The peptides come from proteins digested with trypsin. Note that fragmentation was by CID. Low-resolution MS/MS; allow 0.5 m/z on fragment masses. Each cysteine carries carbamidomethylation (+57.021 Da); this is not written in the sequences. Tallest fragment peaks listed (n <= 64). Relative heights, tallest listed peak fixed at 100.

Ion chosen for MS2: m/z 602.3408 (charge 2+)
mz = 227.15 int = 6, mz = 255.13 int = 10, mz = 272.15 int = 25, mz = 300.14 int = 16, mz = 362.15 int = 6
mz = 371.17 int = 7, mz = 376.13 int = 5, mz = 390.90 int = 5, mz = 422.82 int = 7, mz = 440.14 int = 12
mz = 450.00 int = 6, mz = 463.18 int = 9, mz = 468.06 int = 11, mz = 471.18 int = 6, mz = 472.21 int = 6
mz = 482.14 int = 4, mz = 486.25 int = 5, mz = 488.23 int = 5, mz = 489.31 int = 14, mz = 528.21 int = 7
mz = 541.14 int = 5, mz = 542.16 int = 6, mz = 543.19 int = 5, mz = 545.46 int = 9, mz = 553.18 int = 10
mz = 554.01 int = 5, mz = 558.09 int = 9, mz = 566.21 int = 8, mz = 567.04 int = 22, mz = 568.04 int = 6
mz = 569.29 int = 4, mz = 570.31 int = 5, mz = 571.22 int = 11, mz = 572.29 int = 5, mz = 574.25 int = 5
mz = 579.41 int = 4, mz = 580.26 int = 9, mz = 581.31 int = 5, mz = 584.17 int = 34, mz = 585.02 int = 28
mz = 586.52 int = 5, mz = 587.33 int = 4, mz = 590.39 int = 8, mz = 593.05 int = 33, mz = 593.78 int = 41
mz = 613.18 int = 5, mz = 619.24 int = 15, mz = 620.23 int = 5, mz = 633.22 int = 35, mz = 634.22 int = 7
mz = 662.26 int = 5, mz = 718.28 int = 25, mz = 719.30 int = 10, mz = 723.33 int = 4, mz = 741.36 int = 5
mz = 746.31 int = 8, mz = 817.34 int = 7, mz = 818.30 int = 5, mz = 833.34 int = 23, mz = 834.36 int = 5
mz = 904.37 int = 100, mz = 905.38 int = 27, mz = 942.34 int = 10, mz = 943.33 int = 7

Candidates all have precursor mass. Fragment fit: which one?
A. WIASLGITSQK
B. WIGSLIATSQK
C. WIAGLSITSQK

It is A, WIASLGITSQK.

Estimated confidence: near certain
Annotation: 904.37: y9+, 593.78: precursor-H2O++, 633.22: y6+, 905.38: y9+ 13C, 272.15: a2+, 833.34: y8+, 300.14: b2+, 440.14: b4-H2O+, 571.22: b5+, 553.18: b5-H2O+, 463.18: y4+, 746.31: y7+, 371.17: b3+, 634.22: y6+ 13C, 362.15: y3+, 572.29: b5+ 13C, 834.36: y8+ 13C, 741.36: b7+, 723.33: b7-H2O+